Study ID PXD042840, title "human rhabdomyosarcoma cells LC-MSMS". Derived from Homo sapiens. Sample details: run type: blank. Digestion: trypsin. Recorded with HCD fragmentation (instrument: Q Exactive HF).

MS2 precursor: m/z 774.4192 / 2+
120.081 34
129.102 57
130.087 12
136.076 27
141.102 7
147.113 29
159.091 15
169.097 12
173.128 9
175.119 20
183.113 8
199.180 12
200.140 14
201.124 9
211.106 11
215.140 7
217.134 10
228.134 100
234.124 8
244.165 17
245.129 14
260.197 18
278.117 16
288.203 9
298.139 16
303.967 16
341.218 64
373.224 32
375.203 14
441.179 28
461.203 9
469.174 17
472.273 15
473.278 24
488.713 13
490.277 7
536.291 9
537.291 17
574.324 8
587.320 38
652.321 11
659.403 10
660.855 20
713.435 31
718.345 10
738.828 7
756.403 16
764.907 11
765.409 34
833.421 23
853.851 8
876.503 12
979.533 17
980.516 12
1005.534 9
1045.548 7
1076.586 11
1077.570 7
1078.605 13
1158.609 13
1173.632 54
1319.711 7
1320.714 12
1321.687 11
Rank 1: INFPAEYPFKPPK
Conf.: 99%
Monoisotopic mass: 1546.8184 Da; Error: +3.5 ppm; Matched intensity: 61%; Protein: Ubiquitin-conjugating enzyme E2 L3 (UBE2L3, P68036); Protein's organism: Homo sapiens; Measured neutral mass: 1546.824 Da; Cleavage: one end was not made by the enzyme
Matched peaks: 147.113 y1+, 244.165 y2+, 341.218 y3+, 713.435 y6+, 876.503 y7+, 1005.534 y8+, 1076.586 y9+, 1173.632 y10+, 587.320 y10++, 1320.714 y11+, 660.855 y11++, 228.134 b2+, 375.203 b3+, 129.102 y1-H2O+, 130.087 y1-NH3+, 211.106 b2-NH3+, 200.140 a2+, 765.409 precursor-H2O++, 141.102 int. PA-CO, 169.097 int. PA, 217.134 int. FP-CO, 245.129 int. FP, 298.139 int. PAE, 373.224 int. PFK, 461.203 int. PAEY, 536.291 int. YPFK, 120.081 imm(F), 136.076 imm(Y)